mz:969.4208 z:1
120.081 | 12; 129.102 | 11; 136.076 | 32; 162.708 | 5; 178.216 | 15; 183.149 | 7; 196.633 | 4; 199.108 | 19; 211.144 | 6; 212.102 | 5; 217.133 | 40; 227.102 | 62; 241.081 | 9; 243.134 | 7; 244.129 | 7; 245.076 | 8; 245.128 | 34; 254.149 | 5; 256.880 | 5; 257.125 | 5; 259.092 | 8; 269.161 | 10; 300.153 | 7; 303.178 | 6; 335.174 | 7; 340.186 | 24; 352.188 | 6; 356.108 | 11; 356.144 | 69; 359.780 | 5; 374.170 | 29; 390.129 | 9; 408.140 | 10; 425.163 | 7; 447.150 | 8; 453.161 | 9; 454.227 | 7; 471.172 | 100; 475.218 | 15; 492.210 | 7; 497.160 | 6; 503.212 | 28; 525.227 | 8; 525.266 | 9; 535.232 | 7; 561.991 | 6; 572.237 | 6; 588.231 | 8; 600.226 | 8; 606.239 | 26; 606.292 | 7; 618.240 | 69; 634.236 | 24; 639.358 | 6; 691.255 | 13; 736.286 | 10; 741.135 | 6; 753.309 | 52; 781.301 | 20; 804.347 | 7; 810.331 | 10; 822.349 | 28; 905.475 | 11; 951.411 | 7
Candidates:
#1 FPEEDYGL (99%)
Modified residues: none
Elemental formula: C45H60N8O16
Share of listed intensity explained: 58%
Bond coverage: 6 of 7
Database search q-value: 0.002
Protein: Tubulin-folding cofactor B (TBCB, Q99426)
Location: 234-241
Species: Homo sapiens
Neutral mass: 968.414 Da
Annotated peaks: F immonium 120.081, Y immonium 136.076, a2 217.133, b2 245.128, y3 352.188, internal PEE 356.144, b3 374.170, internal EDY-H2O 390.129, internal EDY 408.140, internal PEED 471.172, a4 475.218, b4 503.212, b5-H2O 600.226, b5 618.240, internal PEEDY 634.236, internal PEEDYG 691.255, a6 753.309, b6 781.301, y7 822.349, precursor-H2O 951.411

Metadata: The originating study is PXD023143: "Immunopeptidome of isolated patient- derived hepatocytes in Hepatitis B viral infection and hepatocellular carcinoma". Sample species: Homo sapiens. Sample conditions: extract: HLA-I bound peptides (immunoprecipitation). Digestion enzyme: none used. Fragmentation by HCD; spectra measured on Orbitrap Fusion Lumos.